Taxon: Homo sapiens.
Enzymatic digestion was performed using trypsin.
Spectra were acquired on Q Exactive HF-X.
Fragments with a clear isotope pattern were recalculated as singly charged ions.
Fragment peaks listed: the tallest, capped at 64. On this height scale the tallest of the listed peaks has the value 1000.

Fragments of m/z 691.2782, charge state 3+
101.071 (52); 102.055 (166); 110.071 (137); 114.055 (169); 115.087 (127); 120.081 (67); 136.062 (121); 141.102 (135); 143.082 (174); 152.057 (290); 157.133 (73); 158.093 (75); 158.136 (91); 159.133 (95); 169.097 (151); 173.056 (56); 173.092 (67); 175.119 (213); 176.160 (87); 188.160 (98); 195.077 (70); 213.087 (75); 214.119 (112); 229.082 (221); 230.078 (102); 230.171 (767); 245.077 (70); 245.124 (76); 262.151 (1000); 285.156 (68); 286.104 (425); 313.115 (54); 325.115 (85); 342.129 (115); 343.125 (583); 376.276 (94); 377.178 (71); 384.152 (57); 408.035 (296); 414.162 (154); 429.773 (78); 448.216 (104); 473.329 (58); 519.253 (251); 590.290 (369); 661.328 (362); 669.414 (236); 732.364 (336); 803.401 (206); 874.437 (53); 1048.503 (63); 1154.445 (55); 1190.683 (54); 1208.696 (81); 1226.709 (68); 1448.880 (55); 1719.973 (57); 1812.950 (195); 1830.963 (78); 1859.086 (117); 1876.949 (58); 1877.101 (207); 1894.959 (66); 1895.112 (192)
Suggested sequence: (ac)-ADGGAAS(ph)QDESSAAAAAAADSR (confidence 0.80); or (ac)-ADGGAASQDESS(ph)AAAAAAADSR (confidence 0.10); or (ac)-ADGGAASQDES(ph)SAAAAAAADSR (confidence 0.10)
Species: Homo sapiens
Precursor neutral mass: 2070.813 Da
Explained peaks under the best match: 101.071 [immonium Q]; 102.055 [immonium E]; 114.055 [b1]; 115.087 [int(AA-CO)]; 143.082 [int(AA)]; 158.093 [y1-NH3]; 173.056 [int(DG)]; 175.119 [y1]; 214.119 [int(AAA)]; 229.082 [b2]; 230.078 [int(DGG)]; 245.077 [int(DE)]; 245.124 [y2-NH3]; 262.151 [y2]; 285.156 [int(AAAA)]; 286.104 [b3]; 325.115 [b4-H2O]; 343.125 [b4]; 377.178 [y3]; 414.162 [b5]; 448.216 [y4]; 519.253 [y5]; 590.290 [y6]; 661.328 [y7]; 732.364 [y8]; 803.401 [y9]; 874.437 [y10]; 1048.503 [y12]